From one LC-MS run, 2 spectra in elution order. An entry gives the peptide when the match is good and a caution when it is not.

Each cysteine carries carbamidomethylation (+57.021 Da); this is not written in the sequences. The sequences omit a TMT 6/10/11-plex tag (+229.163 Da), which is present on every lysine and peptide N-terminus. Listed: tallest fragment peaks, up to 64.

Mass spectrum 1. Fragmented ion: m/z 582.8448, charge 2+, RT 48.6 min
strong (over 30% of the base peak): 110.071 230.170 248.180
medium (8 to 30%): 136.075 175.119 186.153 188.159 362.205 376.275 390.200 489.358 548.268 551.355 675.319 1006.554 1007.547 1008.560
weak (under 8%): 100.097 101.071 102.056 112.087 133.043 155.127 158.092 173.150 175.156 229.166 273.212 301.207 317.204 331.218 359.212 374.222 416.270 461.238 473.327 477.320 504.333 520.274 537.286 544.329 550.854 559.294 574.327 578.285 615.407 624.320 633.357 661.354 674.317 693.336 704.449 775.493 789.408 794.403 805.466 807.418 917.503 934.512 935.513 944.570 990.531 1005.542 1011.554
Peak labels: none made
Best hit: none found

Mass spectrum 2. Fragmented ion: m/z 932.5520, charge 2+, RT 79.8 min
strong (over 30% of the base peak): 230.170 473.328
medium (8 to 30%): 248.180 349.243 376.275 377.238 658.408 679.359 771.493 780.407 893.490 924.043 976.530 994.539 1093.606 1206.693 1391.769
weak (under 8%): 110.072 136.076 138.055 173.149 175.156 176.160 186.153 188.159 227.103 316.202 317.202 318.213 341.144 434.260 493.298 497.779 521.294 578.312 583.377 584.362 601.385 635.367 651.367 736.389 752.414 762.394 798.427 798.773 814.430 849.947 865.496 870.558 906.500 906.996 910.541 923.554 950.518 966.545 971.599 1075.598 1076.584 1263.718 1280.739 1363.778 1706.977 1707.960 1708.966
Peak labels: none made
Best hit: no peptide assigned

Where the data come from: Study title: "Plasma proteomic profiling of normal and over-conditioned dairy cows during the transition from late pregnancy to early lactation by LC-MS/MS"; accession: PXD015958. Derived from Bos taurus. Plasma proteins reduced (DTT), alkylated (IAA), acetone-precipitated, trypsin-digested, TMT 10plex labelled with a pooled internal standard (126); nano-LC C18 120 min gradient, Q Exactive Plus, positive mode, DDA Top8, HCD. Conditions of this sample: strain: Holstein; material: blood plasma. The proteins were cleaved with trypsin. MS instrument: Q Exactive Plus.